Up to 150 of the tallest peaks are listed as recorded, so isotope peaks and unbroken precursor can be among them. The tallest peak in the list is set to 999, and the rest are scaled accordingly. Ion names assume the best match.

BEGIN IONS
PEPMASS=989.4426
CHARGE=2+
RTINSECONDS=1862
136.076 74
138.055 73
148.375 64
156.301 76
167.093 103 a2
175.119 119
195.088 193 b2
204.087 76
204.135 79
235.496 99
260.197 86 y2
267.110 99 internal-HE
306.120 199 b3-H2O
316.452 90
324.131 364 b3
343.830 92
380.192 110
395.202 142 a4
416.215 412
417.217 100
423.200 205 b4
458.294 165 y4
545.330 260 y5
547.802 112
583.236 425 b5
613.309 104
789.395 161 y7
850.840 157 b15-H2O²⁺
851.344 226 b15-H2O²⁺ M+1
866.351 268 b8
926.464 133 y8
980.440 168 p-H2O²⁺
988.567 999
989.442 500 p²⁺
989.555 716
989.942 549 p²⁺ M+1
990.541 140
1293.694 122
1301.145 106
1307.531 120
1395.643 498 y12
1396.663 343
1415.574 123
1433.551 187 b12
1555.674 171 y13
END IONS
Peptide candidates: {"HGEVC[Carbamidomethyl]PADWHEDSPTIK": "firm, 99%"}
Modifications: carbamidomethylation on C5 | Calculated mass: 1976.8687 Da | Matched intensity: 55% | Residues whose order the peaks leave open: H1-G2, P6-D8, E11-D12, P14-T15, I16-K17

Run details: Protein digestion was performed with trypsin. Fragmented using HCD.